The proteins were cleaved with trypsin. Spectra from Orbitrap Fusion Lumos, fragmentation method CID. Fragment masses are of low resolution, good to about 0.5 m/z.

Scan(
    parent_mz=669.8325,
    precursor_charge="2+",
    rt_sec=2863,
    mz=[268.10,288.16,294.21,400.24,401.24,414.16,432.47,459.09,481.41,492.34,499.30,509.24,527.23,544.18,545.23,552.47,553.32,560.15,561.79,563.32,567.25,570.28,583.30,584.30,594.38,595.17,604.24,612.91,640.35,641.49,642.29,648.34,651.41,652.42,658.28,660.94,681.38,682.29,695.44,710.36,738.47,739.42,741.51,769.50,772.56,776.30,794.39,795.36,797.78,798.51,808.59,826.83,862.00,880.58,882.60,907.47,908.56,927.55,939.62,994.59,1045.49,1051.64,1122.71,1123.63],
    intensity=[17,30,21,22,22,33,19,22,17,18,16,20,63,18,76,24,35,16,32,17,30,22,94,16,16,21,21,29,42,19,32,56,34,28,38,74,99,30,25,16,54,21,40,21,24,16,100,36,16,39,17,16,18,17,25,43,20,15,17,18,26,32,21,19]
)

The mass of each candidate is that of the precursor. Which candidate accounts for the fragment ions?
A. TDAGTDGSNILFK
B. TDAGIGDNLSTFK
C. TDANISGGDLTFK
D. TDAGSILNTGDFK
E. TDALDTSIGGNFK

D. Matches among the b and y ions: 7 for A, 8 for B, 6 for C, 15 for D and 7 for E.

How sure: 0.99
What each peak is: {"b3": 288.16, "y2": 294.21, "b5-H2O": 414.16, "b6-H2O": 527.23, "b6": 545.23, "y11++": 561.79, "y5": 567.25, "b7-H2O": 640.35, "b7-H2O iso1": 641.49, "b7": 658.28, "parent-H2O++": 660.94, "y6": 681.38, "y6 iso1": 682.29, "y7": 794.39, "y7 iso1": 795.36, "y8": 907.47, "y8 iso1": 908.56, "y9": 994.59, "b11": 1045.49, "y10": 1051.64, "y11": 1122.71, "y11 iso1": 1123.63}